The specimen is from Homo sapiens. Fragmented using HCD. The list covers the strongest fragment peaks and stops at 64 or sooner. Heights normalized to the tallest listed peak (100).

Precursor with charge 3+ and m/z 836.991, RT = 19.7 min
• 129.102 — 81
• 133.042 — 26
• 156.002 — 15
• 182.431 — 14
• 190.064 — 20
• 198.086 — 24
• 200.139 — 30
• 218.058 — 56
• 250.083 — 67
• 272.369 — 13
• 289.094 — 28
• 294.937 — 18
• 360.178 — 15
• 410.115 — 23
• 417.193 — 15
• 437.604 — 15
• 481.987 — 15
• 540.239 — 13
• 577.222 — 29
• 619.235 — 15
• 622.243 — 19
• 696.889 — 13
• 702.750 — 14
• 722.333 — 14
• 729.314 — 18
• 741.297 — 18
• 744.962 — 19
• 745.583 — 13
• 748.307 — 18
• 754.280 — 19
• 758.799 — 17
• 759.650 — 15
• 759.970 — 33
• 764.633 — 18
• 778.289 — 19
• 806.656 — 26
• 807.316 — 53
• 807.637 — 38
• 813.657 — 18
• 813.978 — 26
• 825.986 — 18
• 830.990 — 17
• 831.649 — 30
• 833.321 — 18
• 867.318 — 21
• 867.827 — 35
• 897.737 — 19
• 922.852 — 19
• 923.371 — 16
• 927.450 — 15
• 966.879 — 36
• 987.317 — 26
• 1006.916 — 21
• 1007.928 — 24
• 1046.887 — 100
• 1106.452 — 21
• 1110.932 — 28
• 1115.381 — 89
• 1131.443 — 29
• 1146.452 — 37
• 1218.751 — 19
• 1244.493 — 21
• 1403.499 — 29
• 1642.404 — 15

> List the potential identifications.
GC(+57.02)AKC(+57.02)AQGC(+57.02)IC(+57.02)KGASDKC(+57.02)SC(+57.02)C(+57.02)A
P(correct): 0.99

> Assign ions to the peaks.
y2 +C(+57.02)A at 250.083; y3 +C(+57.02) at 410.115; y8 at 987.317; y10 +GA at 1115.381; y11^2+ +K at 622.243; y12 +C(+57.02) at 1403.499; y13^2+ +I at 758.799; y15^2+ +GC(+57.02) at 867.318; y17^2+ +AQ at 966.879; y18^2+ +C(+57.02) at 1046.887; y19^2+ +K at 1110.932; y20^2+ +A at 1146.452; y20^3+ at 764.633; b2 +GC(+57.02) at 218.058; b3 +A at 289.094; b4 +K at 417.193; b5 +C(+57.02) at 577.222; b8 +AQG at 833.321; b10 +C(+57.02)I at 1106.452; b18^2+ at 1006.916; y16-NH3^2+ at 922.852; a2 at 190.064; parent-H2O^3+ at 830.990; int AK at 200.139; Imm-C(cam) at 133.042; y15^2+ iso1 at 867.827